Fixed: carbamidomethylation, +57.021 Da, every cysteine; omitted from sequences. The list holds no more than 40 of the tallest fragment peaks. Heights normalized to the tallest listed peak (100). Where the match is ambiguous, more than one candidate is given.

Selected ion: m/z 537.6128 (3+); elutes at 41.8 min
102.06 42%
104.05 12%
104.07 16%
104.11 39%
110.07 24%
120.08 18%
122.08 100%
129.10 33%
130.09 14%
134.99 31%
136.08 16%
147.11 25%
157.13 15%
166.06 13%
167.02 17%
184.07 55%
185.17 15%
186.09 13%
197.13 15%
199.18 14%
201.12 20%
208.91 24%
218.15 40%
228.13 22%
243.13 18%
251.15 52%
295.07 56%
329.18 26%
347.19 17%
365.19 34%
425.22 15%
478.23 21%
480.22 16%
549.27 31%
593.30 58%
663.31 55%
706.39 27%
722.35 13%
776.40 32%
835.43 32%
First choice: IHNLDLEINAMEAK
How sure: almost certain
Mods: none | Elemental formula: C69H115N19O23S | Theoretical neutral mass: 1609.8134 Da | Error: +2.0 ppm | Matched intensity: 58% | Cleavages seen: 11 of 13 | Neutral mass: 1609.817 Da
Identified fragments:
102.06 42% immonium E
104.05 12% immonium M
104.07 16% none
104.11 39% none
110.07 24% immonium H
120.08 18% none
122.08 100% none
129.10 33% y1-H2O
130.09 14% y1-NH3
134.99 31% none
136.08 16% none
147.11 25% y1
157.13 15% none
166.06 13% none
167.02 17% none
184.07 55% none
185.17 15% none
186.09 13% int. NA
197.13 15% none
199.18 14% none
201.12 20% y2-NH3
208.91 24% none
218.15 40% y2
228.13 22% int. NL
243.13 18% int. LE
251.15 52% b2
295.07 56% none
329.18 26% y3-H2O
347.19 17% y3
365.19 34% b3
425.22 15% none
478.23 21% y4
480.22 16% int. HNLD
549.27 31% y5
593.30 58% b5
663.31 55% y6
706.39 27% b6
722.35 13% none
776.40 32% y7
835.43 32% b7

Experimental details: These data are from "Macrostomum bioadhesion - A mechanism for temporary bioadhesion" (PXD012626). Sample from Macrostomum lignano. Sample details: strain: DV1. Protease for the digest: trypsin. Spectra from Q Exactive, fragmentation method HCD.